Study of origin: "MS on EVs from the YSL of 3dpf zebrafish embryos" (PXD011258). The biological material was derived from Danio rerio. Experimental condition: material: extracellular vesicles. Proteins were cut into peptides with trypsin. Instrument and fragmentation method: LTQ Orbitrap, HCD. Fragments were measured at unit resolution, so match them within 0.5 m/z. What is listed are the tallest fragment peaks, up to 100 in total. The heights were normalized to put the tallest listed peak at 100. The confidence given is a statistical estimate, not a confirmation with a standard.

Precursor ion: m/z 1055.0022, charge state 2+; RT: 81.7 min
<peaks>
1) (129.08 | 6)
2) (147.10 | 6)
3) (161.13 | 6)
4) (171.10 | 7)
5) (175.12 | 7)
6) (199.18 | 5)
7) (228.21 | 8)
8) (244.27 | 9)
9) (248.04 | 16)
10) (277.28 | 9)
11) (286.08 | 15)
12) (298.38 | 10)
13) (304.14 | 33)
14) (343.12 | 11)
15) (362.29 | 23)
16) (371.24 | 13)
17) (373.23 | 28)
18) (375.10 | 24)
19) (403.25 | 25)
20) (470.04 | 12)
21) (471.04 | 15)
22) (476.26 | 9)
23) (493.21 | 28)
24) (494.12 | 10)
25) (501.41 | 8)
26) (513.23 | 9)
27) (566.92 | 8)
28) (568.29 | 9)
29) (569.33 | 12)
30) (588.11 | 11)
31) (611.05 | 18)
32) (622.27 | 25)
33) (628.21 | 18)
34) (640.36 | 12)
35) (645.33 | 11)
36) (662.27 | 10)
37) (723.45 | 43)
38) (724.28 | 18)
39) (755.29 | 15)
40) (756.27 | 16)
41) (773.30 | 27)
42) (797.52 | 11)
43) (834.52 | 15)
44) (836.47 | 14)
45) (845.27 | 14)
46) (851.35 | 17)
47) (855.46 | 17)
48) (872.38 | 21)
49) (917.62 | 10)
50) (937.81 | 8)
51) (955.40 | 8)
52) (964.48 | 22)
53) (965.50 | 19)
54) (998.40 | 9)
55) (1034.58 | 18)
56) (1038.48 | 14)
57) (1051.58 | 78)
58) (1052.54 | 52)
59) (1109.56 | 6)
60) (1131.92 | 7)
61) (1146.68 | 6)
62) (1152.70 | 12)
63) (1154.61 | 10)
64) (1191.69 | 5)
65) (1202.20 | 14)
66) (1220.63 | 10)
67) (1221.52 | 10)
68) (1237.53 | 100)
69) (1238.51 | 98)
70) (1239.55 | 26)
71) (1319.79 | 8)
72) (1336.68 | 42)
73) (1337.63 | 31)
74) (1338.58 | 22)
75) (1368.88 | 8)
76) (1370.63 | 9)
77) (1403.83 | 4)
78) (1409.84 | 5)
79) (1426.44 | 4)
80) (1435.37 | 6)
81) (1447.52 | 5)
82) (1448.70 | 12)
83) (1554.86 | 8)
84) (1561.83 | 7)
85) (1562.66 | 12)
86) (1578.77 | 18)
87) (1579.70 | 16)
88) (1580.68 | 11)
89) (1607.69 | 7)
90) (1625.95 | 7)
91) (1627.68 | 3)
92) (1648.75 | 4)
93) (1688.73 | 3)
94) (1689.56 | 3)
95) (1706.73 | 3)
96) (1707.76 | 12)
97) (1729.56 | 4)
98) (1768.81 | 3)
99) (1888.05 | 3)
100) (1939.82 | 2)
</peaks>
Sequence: STDVQNQVWSLQTEMNTK (confidence 99%)
Chemical formula: C88H141N25O33S
Bond coverage: 15 of 17
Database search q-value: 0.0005
From protein: Uncharacterized protein LOC327541 (fi16e01, F1Q9S3)
Protein positions: 125-142
Neutral mass: 2107.990 Da
Stretches of unproven order: S1-D3
Peak annotations:
147.10,y1
248.04,y2
362.29,y3
493.21,y4
622.27,y5
723.45,y6
851.35,y7
964.48,y8
1051.58,y9
1237.53,y10
1336.68,y11
1578.77,y13
1706.73,y14
304.14,b3
403.25,b4
645.33,b6
773.30,b7
872.38,b8
129.08,y1-H2O
476.26,y4-NH3
1034.58,y9-NH3
1220.63,y10-NH3
1319.79,y11-NH3
1561.83,y13-NH3
1688.73,y14-H2O
171.10,b2-H2O
286.08,b3-H2O
513.23,b5-H2O
628.21,b6-NH3
755.29,b7-H2O
756.27,b7-NH3
855.46,b8-NH3
161.13,a2
375.10,a4
494.12,y4 M+1
724.28,y6 M+1
1052.54,y9 M+1
1221.52,y10-NH3 M+1
1238.51,y10 M+1
1337.63,y11 M+1
1579.70,y13 M+1
1689.56,y14-H2O M+1